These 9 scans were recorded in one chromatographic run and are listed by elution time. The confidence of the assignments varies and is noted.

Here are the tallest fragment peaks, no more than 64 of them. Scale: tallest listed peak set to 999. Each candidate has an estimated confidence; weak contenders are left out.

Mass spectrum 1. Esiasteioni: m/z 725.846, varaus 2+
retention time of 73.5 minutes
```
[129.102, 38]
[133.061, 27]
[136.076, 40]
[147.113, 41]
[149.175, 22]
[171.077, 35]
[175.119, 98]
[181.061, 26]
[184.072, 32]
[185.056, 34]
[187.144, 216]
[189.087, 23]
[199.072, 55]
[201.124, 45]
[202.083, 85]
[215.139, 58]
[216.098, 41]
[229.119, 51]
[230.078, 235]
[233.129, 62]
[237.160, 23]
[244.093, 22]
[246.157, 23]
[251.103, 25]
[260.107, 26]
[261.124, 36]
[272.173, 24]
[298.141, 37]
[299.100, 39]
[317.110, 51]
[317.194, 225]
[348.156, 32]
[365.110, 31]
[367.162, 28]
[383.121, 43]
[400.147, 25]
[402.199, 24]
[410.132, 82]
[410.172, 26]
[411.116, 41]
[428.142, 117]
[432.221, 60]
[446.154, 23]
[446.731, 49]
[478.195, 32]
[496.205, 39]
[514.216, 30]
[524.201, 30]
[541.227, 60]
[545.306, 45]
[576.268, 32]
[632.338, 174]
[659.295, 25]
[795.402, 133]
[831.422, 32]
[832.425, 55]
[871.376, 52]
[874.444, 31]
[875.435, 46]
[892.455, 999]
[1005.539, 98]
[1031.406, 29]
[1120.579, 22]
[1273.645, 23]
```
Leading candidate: ESNN[Deamidated]LPYSLDAAR (high, 85%) or ESN[Deamidated]NLPYSLDAAR (very low, 15%)
The peaks do not settle the modification site.
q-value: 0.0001
Protein match: Acyl-CoA dehydrogenase, C-terminal domain protein (bcd2, D5RDU9)
Fragment annotation, taking the likeliest candidate: 175.119 y1 +R | 246.157 y2 +A | 317.194 y3 +A | 432.221 y4 +D | 545.306 y5 +L | 632.338 y6 +S | 795.402 y7 +Y | 892.455 y8 +P | 446.731 y8++ | 1005.539 y9 +L | 446.154 b4 | 874.444 y8-H2O | 875.435 y8-NH3 | 199.072 b2-H2O | 428.142 b4-H2O | 541.227 b5-H2O | 189.087 a2 | 184.072 int SN-H2O | 201.124 int SL | 202.083 int SN | 229.119 int N[Deamidated]L | 230.078 int NN[Deamidated] | 233.129 int PY-CO | 251.103 int YS | 261.124 int PY | 299.100 int SNN[Deamidated]-H2O | 317.110 int SNN[Deamidated] | 348.156 int PYS | 576.268 int PYSLD | 136.076 imm Y

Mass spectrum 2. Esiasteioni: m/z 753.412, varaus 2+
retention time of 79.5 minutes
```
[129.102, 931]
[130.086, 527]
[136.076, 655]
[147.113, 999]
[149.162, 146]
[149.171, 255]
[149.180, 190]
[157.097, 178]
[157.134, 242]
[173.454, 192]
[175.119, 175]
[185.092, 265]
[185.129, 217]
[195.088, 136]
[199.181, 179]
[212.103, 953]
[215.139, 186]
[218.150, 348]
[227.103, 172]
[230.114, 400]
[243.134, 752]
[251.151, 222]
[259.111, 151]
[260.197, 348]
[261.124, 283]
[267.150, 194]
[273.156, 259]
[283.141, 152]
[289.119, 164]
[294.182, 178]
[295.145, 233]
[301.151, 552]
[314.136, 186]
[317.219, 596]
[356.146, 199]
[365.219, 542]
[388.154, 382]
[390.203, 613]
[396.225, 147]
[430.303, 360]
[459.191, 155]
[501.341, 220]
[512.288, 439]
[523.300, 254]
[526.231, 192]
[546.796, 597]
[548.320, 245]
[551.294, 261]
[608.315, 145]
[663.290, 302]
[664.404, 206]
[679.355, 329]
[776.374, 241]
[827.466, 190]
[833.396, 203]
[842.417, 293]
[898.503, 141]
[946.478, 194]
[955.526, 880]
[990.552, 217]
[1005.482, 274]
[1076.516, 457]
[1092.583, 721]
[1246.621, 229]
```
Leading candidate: GTAALHGAYYALGLK (very high, 99%)
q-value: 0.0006
Protein match: UDP-4-keto-6-deoxy-N-acetylglucosamine 4-aminotransferase (pseC, D5RFF7)
Fragment annotation: 147.113 y1 +K | 260.197 y2 +L | 317.219 y3 +G | 430.303 y4 +L | 501.341 y5 +A | 664.404 y6 +Y | 827.466 y7 +Y | 898.503 y8 +A | 955.526 y9 +G | 1092.583 y10 +H | 546.796 y10++ | 230.114 b3 +GTA | 301.151 b4 +A | 551.294 b6 +LH | 608.315 b7 +G | 679.355 b8 +A | 842.417 b9 +Y | 1005.482 b10 +Y | 1076.516 b11 +A | 1246.621 b13 +LG | 129.102 y1-H2O | 130.086 y1-NH3 | 212.103 b3-H2O | 283.141 b4-H2O | 396.225 b5-H2O | 273.156 a4 | 523.300 a6 | 157.134 int AL-CO | 185.129 int AL | 195.088 int HG | 251.151 int LH | 136.076 imm Y

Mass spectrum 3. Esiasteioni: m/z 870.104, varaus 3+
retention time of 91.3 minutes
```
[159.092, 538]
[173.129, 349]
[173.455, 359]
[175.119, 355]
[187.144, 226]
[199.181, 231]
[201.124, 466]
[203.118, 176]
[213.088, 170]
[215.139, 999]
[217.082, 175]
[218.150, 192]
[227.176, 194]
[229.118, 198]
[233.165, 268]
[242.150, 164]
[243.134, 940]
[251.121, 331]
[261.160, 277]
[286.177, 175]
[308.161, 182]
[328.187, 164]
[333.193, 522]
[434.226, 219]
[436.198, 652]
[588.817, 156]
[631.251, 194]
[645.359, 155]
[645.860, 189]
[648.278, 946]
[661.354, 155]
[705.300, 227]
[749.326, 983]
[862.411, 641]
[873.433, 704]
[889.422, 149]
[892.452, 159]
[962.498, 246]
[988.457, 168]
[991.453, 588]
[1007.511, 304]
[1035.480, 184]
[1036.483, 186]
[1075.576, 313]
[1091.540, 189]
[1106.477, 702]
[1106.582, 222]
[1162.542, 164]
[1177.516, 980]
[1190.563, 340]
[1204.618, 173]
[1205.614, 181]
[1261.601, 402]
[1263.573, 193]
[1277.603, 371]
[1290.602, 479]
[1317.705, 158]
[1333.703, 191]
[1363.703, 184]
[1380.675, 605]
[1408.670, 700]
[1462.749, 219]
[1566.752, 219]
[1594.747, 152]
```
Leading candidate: IEFGKN[Deamidated]SKGEILLADEITPDTC[Carbamidomethyl]R picked at isotope +1 (high, 90%)
Protein match: Phosphoribosylaminoimidazole-succinocarboxamide synthase (purC, Q8REV1)
Fragment annotation: 175.119 y1 +R | 436.198 y3 +TC[Carbamidomethyl] | 648.278 y5 +PD | 749.326 y6 +T | 862.411 y7 +I | 991.453 y8 +E | 1106.477 y9 +D | 1177.516 y10 +A | 1290.602 y11 +L | 243.134 b2 +IE | 962.498 b9 | 1091.540 b10 +E | 1204.618 b11 +I | 1317.705 b12 +L | 631.251 y5-NH3 | 215.139 a2 | 199.181 int IL-CO | 213.088 int PD | 217.082 int DT | 227.176 int IL | 333.193 int FGK | 1205.614 b11 iso1

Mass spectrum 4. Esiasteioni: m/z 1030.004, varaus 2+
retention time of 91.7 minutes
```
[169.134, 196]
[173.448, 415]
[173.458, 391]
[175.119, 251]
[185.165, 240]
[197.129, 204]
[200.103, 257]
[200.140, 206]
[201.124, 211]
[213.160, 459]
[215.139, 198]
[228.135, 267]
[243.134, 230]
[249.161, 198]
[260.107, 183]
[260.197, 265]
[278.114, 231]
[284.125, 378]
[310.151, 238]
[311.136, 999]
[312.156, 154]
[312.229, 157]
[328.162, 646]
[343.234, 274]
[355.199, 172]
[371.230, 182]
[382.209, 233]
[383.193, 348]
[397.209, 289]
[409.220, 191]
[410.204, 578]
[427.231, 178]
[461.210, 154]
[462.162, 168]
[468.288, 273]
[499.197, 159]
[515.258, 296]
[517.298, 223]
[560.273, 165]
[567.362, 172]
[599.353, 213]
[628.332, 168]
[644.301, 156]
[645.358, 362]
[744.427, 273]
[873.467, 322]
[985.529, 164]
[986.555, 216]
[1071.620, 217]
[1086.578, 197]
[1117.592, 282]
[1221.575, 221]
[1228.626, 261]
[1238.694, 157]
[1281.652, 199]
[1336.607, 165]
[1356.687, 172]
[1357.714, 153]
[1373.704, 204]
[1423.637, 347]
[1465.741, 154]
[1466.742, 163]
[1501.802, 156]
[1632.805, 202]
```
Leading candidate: YNDSIIEAEDKLDLYEK picked at isotope +1 (low, 45%)
Fragment annotation: 1465.741 y12 | 278.114 b2 +YN | 260.107 b2-H2O | 462.162 b4-H2O | 1466.742 y12 iso1

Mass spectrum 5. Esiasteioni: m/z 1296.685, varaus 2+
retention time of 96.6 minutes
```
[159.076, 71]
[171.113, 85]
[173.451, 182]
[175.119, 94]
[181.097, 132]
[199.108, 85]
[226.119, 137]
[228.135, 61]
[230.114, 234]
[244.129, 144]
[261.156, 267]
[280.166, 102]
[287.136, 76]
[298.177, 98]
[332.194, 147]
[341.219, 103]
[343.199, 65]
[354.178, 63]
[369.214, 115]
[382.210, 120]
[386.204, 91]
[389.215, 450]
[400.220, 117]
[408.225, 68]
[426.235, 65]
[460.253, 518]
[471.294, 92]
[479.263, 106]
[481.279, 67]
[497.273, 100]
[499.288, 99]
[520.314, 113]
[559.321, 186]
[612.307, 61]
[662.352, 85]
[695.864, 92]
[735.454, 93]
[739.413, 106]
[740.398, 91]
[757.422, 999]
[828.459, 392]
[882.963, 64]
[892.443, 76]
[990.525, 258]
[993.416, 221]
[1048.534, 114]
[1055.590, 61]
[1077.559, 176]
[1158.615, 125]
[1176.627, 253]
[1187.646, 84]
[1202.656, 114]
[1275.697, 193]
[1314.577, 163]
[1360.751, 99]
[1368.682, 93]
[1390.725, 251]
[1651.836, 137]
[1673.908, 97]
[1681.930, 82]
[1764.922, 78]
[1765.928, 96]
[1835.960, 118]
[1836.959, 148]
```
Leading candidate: TGAIGVYAK[Methyl]DSVVDFNIAPTVAGANK (moderate, 75%) or TGAIGVYAKD[Methyl]SVVDFNIAPTVAGANK (very low, 10%)
The peaks do not settle the modification site.
Protein match: Outer membrane autotransporter barrel domain protein (HMPREF0397_1639, D5REK4)
Fragment annotation, taking the likeliest candidate: 261.156 y2 +NK | 332.194 y3 +A | 389.215 y4 +G | 460.253 y5 +A | 559.321 y6 +V | 757.422 y8 +PT | 828.459 y9 +A | 1055.590 y11 +NI | 1202.656 y12 +F | 159.076 b2 +TG | 230.114 b3 +A | 343.199 b4 +I | 400.220 b5 +G | 499.288 b6 +V | 662.352 b7 +Y | 990.525 b10 +AK[Methyl]D | 1077.559 b11 +S | 1176.627 b12 +V | 1275.697 b13 +V | 1390.725 b14 +D | 695.864 b14++ | 1651.836 b16 +FN | 1764.922 b17 +I | 882.963 b17++ | 1835.960 b18 +A | 244.129 y2-NH3 | 739.413 y8-H2O | 740.398 y8-NH3 | 382.210 b5-H2O | 481.279 b6-H2O | 1158.615 b12-H2O | 471.294 a6 | 171.113 int IG | 181.097 int PT-H2O | 199.108 int PT | 228.135 int NI | 280.166 int PTV-H2O | 298.177 int PTV | 341.219 int AIGV | 369.214 int APTV | 426.235 int PTVAG | 497.273 int PTVAGA | 1765.928 b17 iso1 | 1836.959 b18 iso1

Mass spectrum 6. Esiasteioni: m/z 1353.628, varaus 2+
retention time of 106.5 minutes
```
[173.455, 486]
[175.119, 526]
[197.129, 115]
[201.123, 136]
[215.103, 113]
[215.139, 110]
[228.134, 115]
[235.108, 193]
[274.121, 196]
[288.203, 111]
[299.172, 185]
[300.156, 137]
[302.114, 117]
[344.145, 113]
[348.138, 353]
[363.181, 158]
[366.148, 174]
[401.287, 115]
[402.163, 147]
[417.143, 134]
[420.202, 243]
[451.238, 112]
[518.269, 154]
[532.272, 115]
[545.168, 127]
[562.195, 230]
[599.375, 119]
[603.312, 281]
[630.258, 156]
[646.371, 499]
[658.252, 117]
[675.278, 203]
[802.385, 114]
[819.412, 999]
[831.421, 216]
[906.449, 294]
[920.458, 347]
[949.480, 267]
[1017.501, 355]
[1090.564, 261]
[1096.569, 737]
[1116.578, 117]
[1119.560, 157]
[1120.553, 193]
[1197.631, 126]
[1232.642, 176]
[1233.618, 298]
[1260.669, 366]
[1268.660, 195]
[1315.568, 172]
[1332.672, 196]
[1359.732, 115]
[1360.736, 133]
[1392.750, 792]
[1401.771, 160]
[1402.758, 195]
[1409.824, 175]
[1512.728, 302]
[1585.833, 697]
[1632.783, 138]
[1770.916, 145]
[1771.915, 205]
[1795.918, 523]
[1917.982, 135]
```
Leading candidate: FSMIYNTSQGQDVHFSTDLLGMGR picked at isotope +2 (moderate, 65%) or FSMIYN[Deamidated]TSQGQDVHFSTDLLGMGR picked at isotope +1 (very low, 15%) or FSMIYNTSQ[Deamidated]GQDVHFSTDLLGMGR picked at isotope +1 (very low, 5%)
The extra dalton could be deamidation or an isotope peak.
Protein match: Valine--tRNA ligase (valS, Q8RHK3)
Fragment annotation, taking the likeliest candidate: 175.119 y1 +R | 363.181 y3 +MG | 420.202 y4 +G | 646.371 y6 +LL | 949.480 y9 +STD | 1332.672 y12 +VHF | 1632.783 y15 +GQD | 235.108 b2 +FS | 366.148 b3 +M | 348.138 b3-H2O

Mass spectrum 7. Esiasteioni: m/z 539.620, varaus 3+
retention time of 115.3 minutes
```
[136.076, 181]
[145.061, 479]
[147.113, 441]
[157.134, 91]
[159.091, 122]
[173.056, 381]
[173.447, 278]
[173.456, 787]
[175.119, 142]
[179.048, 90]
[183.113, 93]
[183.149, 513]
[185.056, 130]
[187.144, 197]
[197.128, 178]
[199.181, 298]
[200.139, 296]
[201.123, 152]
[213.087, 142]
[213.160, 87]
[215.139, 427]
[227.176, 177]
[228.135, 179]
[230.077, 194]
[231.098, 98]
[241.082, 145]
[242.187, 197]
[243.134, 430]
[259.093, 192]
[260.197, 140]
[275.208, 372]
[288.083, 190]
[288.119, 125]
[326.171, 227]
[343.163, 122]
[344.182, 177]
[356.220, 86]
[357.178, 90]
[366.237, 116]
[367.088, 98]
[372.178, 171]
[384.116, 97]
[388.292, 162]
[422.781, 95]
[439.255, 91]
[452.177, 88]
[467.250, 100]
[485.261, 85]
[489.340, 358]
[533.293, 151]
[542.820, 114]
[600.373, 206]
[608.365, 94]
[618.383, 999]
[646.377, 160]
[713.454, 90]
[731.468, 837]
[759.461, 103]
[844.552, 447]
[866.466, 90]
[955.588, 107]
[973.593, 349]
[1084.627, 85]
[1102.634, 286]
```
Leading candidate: DGN[Deamidated]NLEELIETLKK (high, 85%) or DGNN[Deamidated]LEELIETLKK (very low, 10%) or DGNNLEELIETLKK picked at isotope +1 (very low, 5%)
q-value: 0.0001
Protein match: 1-deoxy-D-xylulose-5-phosphate synthase (FN1464, Q8R606)
Fragment annotation, taking the likeliest candidate: 147.113 y1 +K | 275.208 y2 +K | 388.292 y3 +L | 489.340 y4 +T | 618.383 y5 +E | 731.468 y6 +I | 366.237 y6++ | 844.552 y7 +L | 422.781 y7++ | 973.593 y8 +E | 1102.634 y9 +E | 608.365 y10++ +L | 173.056 b2 +DG | 288.083 b3 +N[Deamidated] | 600.373 y5-H2O | 713.454 y6-H2O | 955.588 y8-H2O | 1084.627 y9-H2O | 542.820 y9-H2O++ | 384.116 b4-H2O | 145.061 a2 | 187.144 int TL-CO | 197.128 int TL-H2O | 199.181 int LI-CO | 200.139 int NL-CO | 213.087 int ET-H2O | 215.139 int TL | 227.176 int LI | 228.135 int NL | 230.077 int N[Deamidated]N | 231.098 int ET | 241.082 int EE-H2O | 242.187 int LK | 243.134 int LE | 259.093 int EE | 326.171 int IET-H2O | 343.163 int N[Deamidated]NL | 344.182 int IET | 356.220 int ELI | 357.178 int NLE | 372.178 int LEE | 485.261 int LEEL

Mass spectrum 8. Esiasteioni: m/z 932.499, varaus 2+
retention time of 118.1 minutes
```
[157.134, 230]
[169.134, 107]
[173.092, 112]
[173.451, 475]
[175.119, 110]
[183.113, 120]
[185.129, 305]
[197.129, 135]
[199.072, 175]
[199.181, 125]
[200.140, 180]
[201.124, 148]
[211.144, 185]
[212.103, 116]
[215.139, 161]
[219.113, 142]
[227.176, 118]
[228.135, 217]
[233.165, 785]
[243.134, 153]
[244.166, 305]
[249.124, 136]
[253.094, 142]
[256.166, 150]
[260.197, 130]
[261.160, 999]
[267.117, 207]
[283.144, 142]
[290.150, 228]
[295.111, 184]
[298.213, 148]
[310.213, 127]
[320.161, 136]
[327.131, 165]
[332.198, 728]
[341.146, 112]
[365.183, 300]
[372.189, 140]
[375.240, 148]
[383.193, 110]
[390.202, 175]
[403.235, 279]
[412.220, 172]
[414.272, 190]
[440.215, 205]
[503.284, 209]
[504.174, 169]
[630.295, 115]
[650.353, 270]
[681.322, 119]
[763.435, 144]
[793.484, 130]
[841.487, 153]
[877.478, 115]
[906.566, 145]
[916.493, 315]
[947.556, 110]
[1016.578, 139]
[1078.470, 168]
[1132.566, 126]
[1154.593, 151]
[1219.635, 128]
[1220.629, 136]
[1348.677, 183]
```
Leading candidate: LFAAIEN[Deamidated]NLNLFLENK (low, 50%) or LFAAIENN[Deamidated]LNLFLENK (low, 50%)
The peaks do not settle the modification site.
Fragment annotation, taking the likeliest candidate: 390.202 y3 +ENK | 503.284 y4 +L | 650.353 y5 +F | 763.435 y6 +L | 877.478 y7 +N | 1219.635 y10 +N[Deamidated]NL | 1348.677 y11 +E | 261.160 b2 +LF | 332.198 b3 +A | 403.235 b4 +A | 372.189 y3-H2O | 233.165 a2 | 375.240 a4 | 256.166 int AAI | 290.150 int FAA | 1220.629 y10 iso1

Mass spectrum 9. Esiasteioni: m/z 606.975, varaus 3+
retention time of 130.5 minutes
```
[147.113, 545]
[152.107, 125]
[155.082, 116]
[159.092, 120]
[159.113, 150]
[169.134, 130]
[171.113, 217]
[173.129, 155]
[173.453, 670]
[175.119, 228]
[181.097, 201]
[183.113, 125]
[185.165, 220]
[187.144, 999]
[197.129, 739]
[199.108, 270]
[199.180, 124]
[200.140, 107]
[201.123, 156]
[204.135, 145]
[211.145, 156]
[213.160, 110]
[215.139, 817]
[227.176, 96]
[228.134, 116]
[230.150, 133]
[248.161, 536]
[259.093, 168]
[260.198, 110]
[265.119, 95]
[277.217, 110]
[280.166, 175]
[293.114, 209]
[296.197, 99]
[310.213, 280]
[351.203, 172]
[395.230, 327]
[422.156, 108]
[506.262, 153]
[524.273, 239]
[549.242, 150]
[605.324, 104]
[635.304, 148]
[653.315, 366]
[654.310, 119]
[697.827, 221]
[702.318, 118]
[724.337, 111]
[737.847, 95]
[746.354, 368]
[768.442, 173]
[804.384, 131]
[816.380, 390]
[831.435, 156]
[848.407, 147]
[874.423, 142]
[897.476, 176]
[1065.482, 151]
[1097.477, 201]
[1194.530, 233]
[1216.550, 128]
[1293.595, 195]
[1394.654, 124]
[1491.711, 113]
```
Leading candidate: LTLPTVENLYEEFTK and a sodium ion in place of a proton (+21.982 Da), position not fixed by the fragments (high, 90%)
Protein match: Fructose-bisphosphate aldolase class 1 (fda, Q8RGH3)
Fragment annotation: 147.113 y1 +K | 248.161 y2 +T | 395.230 y3 +F | 524.273 y4 +E | 653.315 y5 +E | 816.380 y6 +Y | 1194.530 y9 +E[Cation:Na]NL | 1293.595 y10 +V | 1394.654 y11 +T | 697.827 y11++ | 1491.711 y12 +P | 746.354 y12++ | 215.139 b2 +LT | 230.150 y2-H2O | 506.262 y4-H2O | 635.304 y5-H2O | 737.847 y12-NH3++ | 197.129 b2-H2O | 310.213 b3-H2O | 187.144 a2 | 171.113 int PT-CO | 173.129 int TV-CO | 181.097 int PT-H2O | 183.113 int TV-H2O | 199.108 int PT | 200.140 int NL-CO | 201.123 int TV | 211.145 int LP | 228.134 int NL | 259.093 int EE | 265.119 int YE-CO | 293.114 int YE | 422.156 int YEE

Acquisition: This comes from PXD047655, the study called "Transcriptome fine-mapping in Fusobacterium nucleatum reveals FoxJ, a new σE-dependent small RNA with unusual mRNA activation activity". Taxonomy: Fusobacterium nucleatum subsp. nucleatum ATCC 23726. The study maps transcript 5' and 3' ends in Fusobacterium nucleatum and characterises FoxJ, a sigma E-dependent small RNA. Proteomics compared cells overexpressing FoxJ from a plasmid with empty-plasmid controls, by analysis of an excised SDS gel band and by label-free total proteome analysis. Conditions of this sample: strain: ATCC 23726; material: cells; genome: NZ_CP028109.1. Protein digestion was performed with trypsin. Instrument used: Orbitrap Fusion. Fragmentation used: HCD.